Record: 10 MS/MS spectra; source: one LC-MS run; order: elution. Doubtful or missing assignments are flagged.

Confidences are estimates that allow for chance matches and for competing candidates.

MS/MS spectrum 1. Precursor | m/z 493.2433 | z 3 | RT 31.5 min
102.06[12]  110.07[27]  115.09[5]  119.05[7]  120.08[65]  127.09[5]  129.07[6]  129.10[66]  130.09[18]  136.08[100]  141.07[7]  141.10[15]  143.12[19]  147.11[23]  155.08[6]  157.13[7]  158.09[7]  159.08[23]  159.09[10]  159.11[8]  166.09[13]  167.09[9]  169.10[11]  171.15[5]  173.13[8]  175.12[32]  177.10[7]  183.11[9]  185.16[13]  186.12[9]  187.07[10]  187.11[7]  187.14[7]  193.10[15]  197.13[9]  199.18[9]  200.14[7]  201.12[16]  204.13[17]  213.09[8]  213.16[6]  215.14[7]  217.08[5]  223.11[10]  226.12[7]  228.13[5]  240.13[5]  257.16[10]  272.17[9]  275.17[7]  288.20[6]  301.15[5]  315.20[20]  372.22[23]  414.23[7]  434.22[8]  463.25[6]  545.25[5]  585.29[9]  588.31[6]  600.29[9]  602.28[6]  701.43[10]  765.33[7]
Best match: DAIKD[+57.0215]IGYDDPAK
Confidence: outside chance, 20%
Other contenders: DAIKDIGYDD[+57.0215]PAK (outside chance, 5%); DAIKDIGYD[+57.0215]DPAK (outside chance, 5%)
Positional isomers that this scan does not fully resolve.
Assignments, assuming the first: y1-H2O = 129.10; y1-NH3 = 130.09; imm(Y) = 136.08; y1 = 147.11; a2 = 159.08; b2 = 187.07; y2-H2O = 200.14; y2-NH3 = 201.12; y3 = 315.20; internal IKD[+57.0215] = 414.23; y5 = 545.25; b5 = 600.29; y7 = 765.33

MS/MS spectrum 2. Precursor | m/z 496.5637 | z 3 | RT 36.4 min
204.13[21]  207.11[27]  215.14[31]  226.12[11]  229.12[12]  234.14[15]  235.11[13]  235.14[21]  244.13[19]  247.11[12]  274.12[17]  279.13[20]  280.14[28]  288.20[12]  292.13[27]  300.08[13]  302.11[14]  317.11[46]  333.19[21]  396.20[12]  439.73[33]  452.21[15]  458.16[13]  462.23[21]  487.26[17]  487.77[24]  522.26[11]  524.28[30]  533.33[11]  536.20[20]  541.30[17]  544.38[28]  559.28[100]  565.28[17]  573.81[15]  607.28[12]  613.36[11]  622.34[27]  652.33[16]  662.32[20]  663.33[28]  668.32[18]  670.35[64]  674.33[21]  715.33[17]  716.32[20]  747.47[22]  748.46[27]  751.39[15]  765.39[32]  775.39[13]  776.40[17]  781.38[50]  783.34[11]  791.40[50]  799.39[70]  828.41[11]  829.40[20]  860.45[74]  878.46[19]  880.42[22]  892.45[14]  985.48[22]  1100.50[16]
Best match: SVSNDWEEH[+15.9949]AAVK
Confidence: outside chance, 35%
Assignments: y5-NH3 = 524.28; y5 = 541.30; y6 = 670.35; y7-H2O = 781.38; y7 = 799.39; y8 = 985.48; y9 = 1100.50

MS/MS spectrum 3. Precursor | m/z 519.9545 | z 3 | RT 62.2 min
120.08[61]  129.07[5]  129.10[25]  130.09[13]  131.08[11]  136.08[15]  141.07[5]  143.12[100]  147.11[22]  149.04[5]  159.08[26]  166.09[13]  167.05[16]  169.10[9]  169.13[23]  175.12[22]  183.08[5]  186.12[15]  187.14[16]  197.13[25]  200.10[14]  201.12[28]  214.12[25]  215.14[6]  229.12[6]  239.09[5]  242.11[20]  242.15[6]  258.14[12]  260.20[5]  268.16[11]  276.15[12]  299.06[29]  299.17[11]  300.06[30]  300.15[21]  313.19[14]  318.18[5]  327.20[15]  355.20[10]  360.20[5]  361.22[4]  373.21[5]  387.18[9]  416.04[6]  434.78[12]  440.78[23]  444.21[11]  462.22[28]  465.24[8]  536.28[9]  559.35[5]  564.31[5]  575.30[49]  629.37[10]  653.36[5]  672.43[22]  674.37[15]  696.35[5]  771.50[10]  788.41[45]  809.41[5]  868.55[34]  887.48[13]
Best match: ASTIAQVVNVLE[+57.0215]EK
Confidence: favoured, 75%
Assignments: y1-H2O = 129.10; y1-NH3 = 130.09; a2 = 131.08; b2-H2O = 141.07; y1 = 147.11; b2 = 159.08; b3-H2O = 242.11; y2-H2O = 258.14; y2 = 276.15; internal AQV = 299.17; internal IAQ = 313.19; internal QVV = 327.20; b4-H2O = 355.20; b4 = 373.21; y3-H2O = 444.21; y3 = 462.22; y4 = 575.30; b7-H2O = 653.36; y5 = 674.37; y6 = 788.41; y7 = 887.48

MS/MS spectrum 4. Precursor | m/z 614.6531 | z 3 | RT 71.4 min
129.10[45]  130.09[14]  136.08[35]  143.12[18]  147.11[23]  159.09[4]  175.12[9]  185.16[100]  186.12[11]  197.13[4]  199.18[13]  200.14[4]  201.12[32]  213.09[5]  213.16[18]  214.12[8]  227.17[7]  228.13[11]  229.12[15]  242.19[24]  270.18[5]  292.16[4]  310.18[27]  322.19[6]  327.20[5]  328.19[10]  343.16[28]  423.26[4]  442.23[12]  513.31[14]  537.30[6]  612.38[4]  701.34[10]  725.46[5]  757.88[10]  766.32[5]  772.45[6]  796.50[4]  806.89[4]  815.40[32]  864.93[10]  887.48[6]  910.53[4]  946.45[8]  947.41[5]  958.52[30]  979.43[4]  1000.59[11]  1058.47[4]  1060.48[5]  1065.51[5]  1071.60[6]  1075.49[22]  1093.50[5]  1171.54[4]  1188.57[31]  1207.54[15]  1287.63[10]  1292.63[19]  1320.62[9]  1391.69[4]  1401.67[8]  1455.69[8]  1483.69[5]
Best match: LVDLNVIEQC[+57.0215]VNLYK plus a sodium ion in place of a proton (+21.982 Da), site not determined
Confidence: probable, 90%
Assignments: y1-H2O = 129.10; y1-NH3 = 130.09; imm(Y) = 136.08; y1 = 147.11; a2 = 185.16; internal NV-CO = 186.12; internal LN-CO = 200.14; internal DL-CO = 201.12; b2 = 213.16; internal NV = 214.12; internal LN = 228.13; internal DL = 229.12; y2-H2O = 292.16; y2 = 310.18; internal LNV = 327.20; b3 = 328.19; internal DLN = 343.16; y3 = 423.26; internal VDLN = 442.23; y4 = 537.30; y11(2+) = 701.34; y12(2+) = 757.88; y13-NH3(2+) = 806.89; y13(2+) = 815.40; y14(2+) = 864.93; y8-NH3 = 1058.47; y8 = 1075.49; y9-NH3 = 1171.54; y9 = 1188.57; y10 = 1287.63; y11 = 1401.67

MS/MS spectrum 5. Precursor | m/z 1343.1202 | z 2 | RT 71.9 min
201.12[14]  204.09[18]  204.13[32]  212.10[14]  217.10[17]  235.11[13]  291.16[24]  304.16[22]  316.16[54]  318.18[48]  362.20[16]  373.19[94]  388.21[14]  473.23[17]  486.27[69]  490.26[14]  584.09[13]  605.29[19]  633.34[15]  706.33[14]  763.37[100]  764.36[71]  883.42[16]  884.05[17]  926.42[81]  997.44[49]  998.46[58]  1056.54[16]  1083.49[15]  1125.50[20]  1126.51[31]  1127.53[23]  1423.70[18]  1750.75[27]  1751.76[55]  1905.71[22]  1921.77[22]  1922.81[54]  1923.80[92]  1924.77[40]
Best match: not identified

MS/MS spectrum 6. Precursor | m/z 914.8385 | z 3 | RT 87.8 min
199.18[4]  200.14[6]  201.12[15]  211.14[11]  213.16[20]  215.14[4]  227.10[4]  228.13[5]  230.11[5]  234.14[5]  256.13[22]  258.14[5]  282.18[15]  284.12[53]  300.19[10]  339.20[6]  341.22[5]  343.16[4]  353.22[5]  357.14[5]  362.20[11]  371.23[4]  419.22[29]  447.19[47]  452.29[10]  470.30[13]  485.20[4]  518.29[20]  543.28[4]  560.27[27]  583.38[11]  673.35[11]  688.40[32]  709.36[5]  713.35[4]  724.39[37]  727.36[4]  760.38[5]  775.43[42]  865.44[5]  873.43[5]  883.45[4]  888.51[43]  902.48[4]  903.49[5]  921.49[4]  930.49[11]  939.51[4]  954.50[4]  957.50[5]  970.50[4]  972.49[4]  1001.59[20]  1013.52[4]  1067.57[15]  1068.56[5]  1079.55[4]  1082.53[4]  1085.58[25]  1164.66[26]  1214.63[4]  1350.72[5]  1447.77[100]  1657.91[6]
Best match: VISLGIGDTTQPIPE[+57.0215]YILSGLVGGASK
Confidence: probable, 90%
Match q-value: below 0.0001
Order taken from the database: V1-I2, L4-G5, G7-Q11, P12-I13, G20-L21, G24-A25, S26-K27
Assignments: internal IS = 201.12; internal PI = 211.14; b2 = 213.16; internal GIG = 228.13; internal TQ = 230.11; y2 = 234.14; internal PE[+57.0215]-CO = 256.13; internal SLG = 258.14; b3-H2O = 282.18; internal PE[+57.0215] = 284.12; b3 = 300.19; internal QPI = 339.20; internal LGIG = 341.22; internal GIGD = 343.16; y4 = 362.20; internal ISLG = 371.23; y5 = 419.22; internal PE[+57.0215]Y = 447.19; b5-H2O = 452.29; b5 = 470.30; y6 = 518.29; internal IPE[+57.0215]Y = 560.27; b6 = 583.38; internal PE[+57.0215]YIL = 673.35; y8 = 688.40; y14(2+) = 724.39; internal PE[+57.0215]YILS = 760.38; y9 = 775.43; y10 = 888.51; b10-H2O = 939.51; y11 = 1001.59; b11-H2O = 1067.57; b11-NH3 = 1068.56; b11 = 1085.58; y12 = 1164.66; y13 = 1350.72; y14 = 1447.77; y16 = 1657.91

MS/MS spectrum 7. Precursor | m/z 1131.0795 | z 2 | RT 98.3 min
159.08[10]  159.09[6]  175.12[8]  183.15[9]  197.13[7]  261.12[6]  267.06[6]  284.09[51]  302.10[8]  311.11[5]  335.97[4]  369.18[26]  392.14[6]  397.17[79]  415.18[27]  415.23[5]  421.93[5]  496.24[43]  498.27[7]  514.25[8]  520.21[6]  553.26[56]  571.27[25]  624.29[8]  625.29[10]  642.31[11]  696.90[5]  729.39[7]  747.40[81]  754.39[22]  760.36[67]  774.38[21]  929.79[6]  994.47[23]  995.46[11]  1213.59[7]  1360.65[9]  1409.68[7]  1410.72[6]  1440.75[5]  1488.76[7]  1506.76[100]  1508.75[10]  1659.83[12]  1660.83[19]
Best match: ED[+57.0215]LVGAIPPVGFFDPLGFADK
Confidence: outside chance, 20%
Other contenders: E[+57.0215]DLVGAIPPVGFFDPLGFADK (outside chance, 20%)
Positional isomers that this scan does not fully resolve.
Assignments, assuming the first: internal PV = 197.13; b2-H2O = 284.09; b2 = 302.10; b3-H2O = 397.17; b3 = 415.18; internal PLGF = 415.23; b4-H2O = 496.24; b4 = 514.25; b5-H2O = 553.26; b5 = 571.27; b6-H2O = 624.29; b6 = 642.31; y7-H2O = 729.39; y7 = 747.40; y11 = 1213.59; y14-H2O = 1488.76; y14 = 1506.76

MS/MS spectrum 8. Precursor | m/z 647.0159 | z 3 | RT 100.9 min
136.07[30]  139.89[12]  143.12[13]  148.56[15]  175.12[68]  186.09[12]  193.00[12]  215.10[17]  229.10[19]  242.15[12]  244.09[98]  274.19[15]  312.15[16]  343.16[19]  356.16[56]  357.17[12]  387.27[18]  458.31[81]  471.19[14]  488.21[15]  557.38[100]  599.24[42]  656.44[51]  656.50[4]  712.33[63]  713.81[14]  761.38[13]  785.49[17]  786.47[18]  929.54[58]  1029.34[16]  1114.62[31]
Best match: C[+39.9949]IVDQLLGQGSEVVALVR
Confidence: favoured, 70%
Assignments: y1 = 175.12; internal GQ = 186.09; internal VD = 215.10; a2 = 229.10; internal QL = 242.15; internal DQ = 244.09; y2 = 274.19; internal VDQ = 343.16; b3 = 356.16; internal DQL = 357.17; y3 = 387.27; y4 = 458.31; b4 = 471.19; y5 = 557.38; b5 = 599.24; y6 = 656.44; b6 = 712.33; y7 = 785.49; y9 = 929.54; y11 = 1114.62

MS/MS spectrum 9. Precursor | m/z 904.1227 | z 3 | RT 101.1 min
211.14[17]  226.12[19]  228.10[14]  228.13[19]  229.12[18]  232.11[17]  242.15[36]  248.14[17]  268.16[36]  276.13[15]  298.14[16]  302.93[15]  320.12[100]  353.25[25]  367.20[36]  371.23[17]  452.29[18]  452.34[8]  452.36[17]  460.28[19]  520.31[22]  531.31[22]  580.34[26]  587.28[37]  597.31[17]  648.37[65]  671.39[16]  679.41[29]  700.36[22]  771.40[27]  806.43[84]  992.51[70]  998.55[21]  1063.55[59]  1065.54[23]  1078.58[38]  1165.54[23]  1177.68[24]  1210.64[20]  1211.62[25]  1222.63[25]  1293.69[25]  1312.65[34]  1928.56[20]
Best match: [+57.0215]-FDPLGLAQVGSEQTFAWFQAAELK
Confidence: outside chance, 35%
Assignments: internal PL = 211.14; internal QV = 228.13; internal GLA = 242.15; internal FQ-CO = 248.14; internal PLG = 268.16; internal FQ = 276.13; b2 = 320.12; y3-H2O = 371.23; y4 = 460.28; y5 = 531.31; internal PLGLAQ = 580.34; b5 = 587.28; y10-NH3(2+) = 597.31; b6 = 700.36; b7 = 771.40; y7 = 806.43; y8 = 992.51; b9 = 998.55; y9 = 1063.55; y10 = 1210.64

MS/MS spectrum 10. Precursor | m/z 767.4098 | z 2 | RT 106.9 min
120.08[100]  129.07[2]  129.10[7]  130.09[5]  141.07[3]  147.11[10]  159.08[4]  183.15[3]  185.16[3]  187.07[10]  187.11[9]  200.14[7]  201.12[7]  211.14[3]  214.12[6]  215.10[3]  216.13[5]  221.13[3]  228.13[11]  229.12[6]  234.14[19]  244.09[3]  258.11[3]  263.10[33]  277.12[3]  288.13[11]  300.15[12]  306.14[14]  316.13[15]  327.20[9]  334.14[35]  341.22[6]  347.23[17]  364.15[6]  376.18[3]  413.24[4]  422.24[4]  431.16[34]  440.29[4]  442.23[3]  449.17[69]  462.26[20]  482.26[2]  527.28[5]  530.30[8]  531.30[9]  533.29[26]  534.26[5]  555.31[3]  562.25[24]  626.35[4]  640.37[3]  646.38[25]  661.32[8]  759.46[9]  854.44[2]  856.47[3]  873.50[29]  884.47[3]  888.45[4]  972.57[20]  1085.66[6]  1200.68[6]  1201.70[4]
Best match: [+27.9949]-GTFDLVNILADLSK
Confidence: probable, 85%
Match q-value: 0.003
Order taken from the database: G1-T2
Assignments: imm(F) = 120.08; y1-H2O = 129.10; y1-NH3 = 130.09; y1 = 147.11; a2 = 159.08; b2 = 187.07; internal NI-CO = 200.14; internal LS = 201.12; internal VN = 214.12; y2-H2O = 216.13; internal NI = 228.13; internal DL = 229.12; y2 = 234.14; internal FD = 263.10; internal LAD = 300.15; a3 = 306.14; b3-H2O = 316.13; internal LVN = 327.20; b3 = 334.14; internal NIL = 341.22; y3 = 347.23; internal TFD = 364.15; internal FDL = 376.18; internal ILAD = 413.24; b4-H2O = 431.16; internal LVNI = 440.29; internal DLVN = 442.23; b4 = 449.17; y4 = 462.26; y5 = 533.29; b5 = 562.25; y6 = 646.38; b6 = 661.32; y7 = 759.46; y8-NH3 = 856.47; y8 = 873.50; b8 = 888.45; y9 = 972.57; y10 = 1085.66; y11 = 1200.68

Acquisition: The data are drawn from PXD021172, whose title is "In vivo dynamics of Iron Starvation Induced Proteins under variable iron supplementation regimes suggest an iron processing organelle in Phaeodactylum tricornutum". The sample was sourced from Phaeodactylum tricornutum. Experimental condition: material: cells. The digestion used trypsin. Acquired on Q Exactive Plus.